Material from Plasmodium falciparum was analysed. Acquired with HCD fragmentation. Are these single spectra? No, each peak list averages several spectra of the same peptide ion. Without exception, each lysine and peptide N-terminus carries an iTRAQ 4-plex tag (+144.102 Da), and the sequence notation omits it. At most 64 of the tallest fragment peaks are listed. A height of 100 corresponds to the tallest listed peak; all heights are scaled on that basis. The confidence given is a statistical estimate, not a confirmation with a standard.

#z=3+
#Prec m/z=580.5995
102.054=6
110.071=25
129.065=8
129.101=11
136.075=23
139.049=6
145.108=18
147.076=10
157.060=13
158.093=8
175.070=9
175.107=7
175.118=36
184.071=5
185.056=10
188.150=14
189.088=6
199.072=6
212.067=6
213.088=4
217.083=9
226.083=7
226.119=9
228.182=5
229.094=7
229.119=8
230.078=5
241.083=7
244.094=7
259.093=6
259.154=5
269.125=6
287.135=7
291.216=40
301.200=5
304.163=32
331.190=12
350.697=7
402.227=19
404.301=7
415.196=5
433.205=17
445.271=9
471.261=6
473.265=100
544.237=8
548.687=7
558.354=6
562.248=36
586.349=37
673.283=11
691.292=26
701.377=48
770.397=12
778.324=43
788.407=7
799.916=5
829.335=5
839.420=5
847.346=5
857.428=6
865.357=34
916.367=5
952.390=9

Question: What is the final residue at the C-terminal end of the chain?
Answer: Arginine (R)

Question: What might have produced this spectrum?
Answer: WAAIDSSSSEEEER [99%]

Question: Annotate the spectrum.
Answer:
y1	175.118
y2	304.163
y3	433.205
y4	562.248
y5	691.292
y6	778.324
y7	865.357
y8	952.390
b1	331.190
b2	402.227
b3	473.265
b4	586.349
b5	701.377
b6	788.407
y1-NH3	158.093
y2-NH3	287.135
y3-H2O	415.196
y4-H2O	544.237
y5-H2O	673.283
y7-H2O	847.346
b6-H2O	770.397
b7-H2O	857.428
a3	445.271
a4	558.354
int(SS-CO)	147.076
int(SS-H2O)	157.060
int(SS)	175.070
int(SE-CO)	189.088
int(SE-H2O)	199.072
int(SE)	217.083
int(ID)	229.119
int(EE-H2O)	241.083
int(EE)	259.093
Imm-E	102.054
whole tag	145.108

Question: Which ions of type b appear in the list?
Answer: b1, b2, b3, b4, b5 and b6.

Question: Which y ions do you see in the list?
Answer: y1, y2, y3, y4, y5, y6, y7 and y8.

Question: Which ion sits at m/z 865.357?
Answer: m/z 865.357 corresponds to y7, i.e. the last 7 residues (SSEEEER), charge 1+.